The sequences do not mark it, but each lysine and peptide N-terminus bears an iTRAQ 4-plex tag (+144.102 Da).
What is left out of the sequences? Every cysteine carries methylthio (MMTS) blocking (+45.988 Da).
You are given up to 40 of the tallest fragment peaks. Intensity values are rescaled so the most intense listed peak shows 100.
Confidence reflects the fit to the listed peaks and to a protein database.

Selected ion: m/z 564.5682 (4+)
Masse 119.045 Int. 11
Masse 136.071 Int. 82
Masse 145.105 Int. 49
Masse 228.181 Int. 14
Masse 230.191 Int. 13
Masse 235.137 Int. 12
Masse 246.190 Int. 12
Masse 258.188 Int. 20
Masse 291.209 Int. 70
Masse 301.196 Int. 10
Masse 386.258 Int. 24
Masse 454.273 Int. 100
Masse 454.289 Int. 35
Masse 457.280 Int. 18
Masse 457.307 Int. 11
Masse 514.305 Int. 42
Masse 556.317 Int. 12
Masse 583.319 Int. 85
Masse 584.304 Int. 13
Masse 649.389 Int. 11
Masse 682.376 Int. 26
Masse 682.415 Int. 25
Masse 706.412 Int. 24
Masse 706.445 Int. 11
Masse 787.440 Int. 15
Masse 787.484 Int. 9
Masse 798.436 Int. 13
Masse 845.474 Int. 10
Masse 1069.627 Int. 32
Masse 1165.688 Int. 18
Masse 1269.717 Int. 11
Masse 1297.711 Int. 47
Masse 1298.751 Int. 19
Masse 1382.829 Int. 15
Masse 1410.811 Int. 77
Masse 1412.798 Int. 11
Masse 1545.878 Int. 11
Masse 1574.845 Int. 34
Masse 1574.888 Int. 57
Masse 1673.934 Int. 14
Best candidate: IQAGPADKPMIYVEYK (high)
Modified residues: only the fixed ones
Monoisotopic mass: 2254.2397 Da
Mass error: +1.8 ppm
Explained intensity: 44%
Order not fixed by the main ion series: I1-Q2, P5-K8, P9-M10, Y15-K16
Identified fragments: b2 386.258, y2 454.273, b3 457.280, b4 514.305, int PADK 556.317, y3 583.319, y4 682.376, b12 2+ 787.440, b8 1069.627, a10 1269.717, b10 1297.711, b11 1410.811

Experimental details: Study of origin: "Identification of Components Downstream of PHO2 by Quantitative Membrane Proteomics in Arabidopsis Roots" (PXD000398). Origin (species): Arabidopsis thaliana. Root membrane proteins were digested with trypsin, labelled with iTRAQ 4-plex and fractionated by SCX. LC-MS/MS ran on a Waters Q-TOF Premier (replicate 1) or an AB SCIEX TripleTOF 5600 (replicates 2 and 3). Experimental condition: material: root; fraction: SCX fraction 48. Proteins were proteolysed with trypsin. Which instrument? TripleTOF 5600.